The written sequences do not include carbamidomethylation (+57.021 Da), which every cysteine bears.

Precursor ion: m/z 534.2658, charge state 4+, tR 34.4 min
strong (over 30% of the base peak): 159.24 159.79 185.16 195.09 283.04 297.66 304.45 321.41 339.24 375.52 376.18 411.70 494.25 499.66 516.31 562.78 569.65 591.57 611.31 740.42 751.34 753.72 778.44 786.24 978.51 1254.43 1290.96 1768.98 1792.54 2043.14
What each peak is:
mz,ion
185.16,a2
375.52,y9^3
494.25,y8^2
562.78,y9^2
611.31,y10^2
751.34,b13-NH3^2
Best candidate: IVYGHLDDPHNQEIDRGR
Match probability: 60%
Could also be: anything else, probability 40%
Precursor neutral mass: 2133.034 Da

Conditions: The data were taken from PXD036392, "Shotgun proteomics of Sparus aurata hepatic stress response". The biological material was derived from Sparus aurata. Sample details: material: liver; trial: overcrowding; time: 54 days. The proteins were cleaved with trypsin. The instrument used was Q Exactive.